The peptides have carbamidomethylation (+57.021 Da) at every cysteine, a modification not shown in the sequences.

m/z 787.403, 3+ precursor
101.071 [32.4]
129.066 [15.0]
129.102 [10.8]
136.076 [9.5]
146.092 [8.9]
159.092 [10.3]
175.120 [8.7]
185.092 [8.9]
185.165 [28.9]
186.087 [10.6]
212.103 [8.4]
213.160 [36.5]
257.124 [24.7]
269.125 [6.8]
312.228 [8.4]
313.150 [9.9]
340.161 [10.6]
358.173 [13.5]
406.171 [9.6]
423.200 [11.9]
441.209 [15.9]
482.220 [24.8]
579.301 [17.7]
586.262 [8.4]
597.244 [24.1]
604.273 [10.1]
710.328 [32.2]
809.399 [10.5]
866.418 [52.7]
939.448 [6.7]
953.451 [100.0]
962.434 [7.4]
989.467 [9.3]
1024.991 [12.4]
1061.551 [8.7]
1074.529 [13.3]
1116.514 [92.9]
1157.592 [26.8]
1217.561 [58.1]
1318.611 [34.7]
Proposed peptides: {"VLVATCTSAN(deam)GKPPSVVSWETR": 0.55}
Ions assigned:
101.071 [32.4] ?
129.066 [15.0] ?
129.102 [10.8] ?
136.076 [9.5] ?
146.092 [8.9] ?
159.092 [10.3] Imm-W
175.120 [8.7] y1
185.092 [8.9] ?
185.165 [28.9] a2
186.087 [10.6] ?
212.103 [8.4] ?
213.160 [36.5] b2
257.124 [24.7] ?
269.125 [6.8] ?
312.228 [8.4] b3
313.150 [9.9] ?
340.161 [10.6] ?
358.173 [13.5] ?
406.171 [9.6] ?
423.200 [11.9] ?
441.209 [15.9] ?
482.220 [24.8] ?
579.301 [17.7] y10^2+
586.262 [8.4] ?
597.244 [24.1] ?
604.273 [10.1] ?
710.328 [32.2] ?
809.399 [10.5] ?
866.418 [52.7] ?
939.448 [6.7] ?
953.451 [100.0] ?
962.434 [7.4] ?
989.467 [9.3] y18^2+
1024.991 [12.4] y19^2+
1061.551 [8.7] ?
1074.529 [13.3] y20^2+
1116.514 [92.9] ?
1157.592 [26.8] y10
1217.561 [58.1] ?
1318.611 [34.7] ?

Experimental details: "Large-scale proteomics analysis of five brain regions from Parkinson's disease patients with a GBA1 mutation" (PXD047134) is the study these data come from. The origin of the sample is Homo sapiens. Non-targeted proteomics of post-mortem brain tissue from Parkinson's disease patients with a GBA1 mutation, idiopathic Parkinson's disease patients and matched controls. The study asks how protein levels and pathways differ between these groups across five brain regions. Conditions of this sample: material: brain tissue; clinical group: idiopathic Parkinson's disease. The proteins underwent trypsin digestion. Instrument: Q Exactive HF (fragmentation by HCD).